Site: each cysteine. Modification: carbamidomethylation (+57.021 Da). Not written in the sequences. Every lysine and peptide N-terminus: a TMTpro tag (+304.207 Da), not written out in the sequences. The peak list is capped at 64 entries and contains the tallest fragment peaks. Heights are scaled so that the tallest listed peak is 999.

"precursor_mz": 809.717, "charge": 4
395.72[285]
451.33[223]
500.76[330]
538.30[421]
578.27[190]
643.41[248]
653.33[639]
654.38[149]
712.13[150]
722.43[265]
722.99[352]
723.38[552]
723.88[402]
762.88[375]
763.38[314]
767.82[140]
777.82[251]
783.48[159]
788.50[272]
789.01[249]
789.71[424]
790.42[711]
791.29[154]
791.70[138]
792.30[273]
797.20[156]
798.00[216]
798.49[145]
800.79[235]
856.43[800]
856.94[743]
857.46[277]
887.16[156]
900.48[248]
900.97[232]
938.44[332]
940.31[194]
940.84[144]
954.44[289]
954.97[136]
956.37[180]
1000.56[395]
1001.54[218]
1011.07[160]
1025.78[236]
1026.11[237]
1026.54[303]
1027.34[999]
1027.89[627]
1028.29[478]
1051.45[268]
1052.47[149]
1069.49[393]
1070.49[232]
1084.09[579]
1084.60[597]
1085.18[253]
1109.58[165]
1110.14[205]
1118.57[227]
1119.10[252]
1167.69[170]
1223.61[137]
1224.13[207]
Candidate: ASDGSFSLPLKPVISQPIHDSK - almost certain
Formula: C128[13C]21H242N30[15N]6O42; Theoretical neutral mass: 3234.8434 Da; Cleavages seen: 11 of 21; Species: Homo sapiens; Order not shown by the fragments: A1-D3, G4-S7, P9-K11, P12-V13, S15-Q16, P17-I18
Annotation:
856.43 b11^2
790.42 y4
653.33 y3
1084.60 y14^2
723.38 y14^3
538.30 y2
1000.56 y6
1069.49 b8
762.88 y11^2
938.44 b7-H2O
500.76 y6^2
395.72 y4^2
1051.45 b8-H2O
1119.10 b16^2
900.48 b20^3
1070.49 b8 13C
451.33 y1
1001.54 y6 13C
1224.13 b18^2
578.27 b3
956.37 b7
1109.58 b16-H2O^2
1011.07 b14^2
887.16 y19^3
791.29 y4 13C
1052.47 b8-H2O 13C
654.38 y3 13C
954.97 b13^2

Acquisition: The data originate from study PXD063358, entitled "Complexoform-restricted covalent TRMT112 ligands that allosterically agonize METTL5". Biological source: Homo sapiens. Recorded for this sample: strain: Ramos; material: cells; extract: streptavidin enrichment of probe-labelled proteins (protein-directed ABPP); method: TMT multiplex, MS3, Orbitrap; multiplexed conditions: DMSO or competitors FWG-1A, FWG-1B, FWG-2A, FWG-2B (50 µM, 3 h) followed by alkyne probes FWG-3A, FWG-3B, FWG-4A, FWG-4B (10 µM, 1 h); fraction: 10. The protease used was trypsin. Peptides were fragmented with CID. MS2 resolution: low (0.5 m/z tolerance).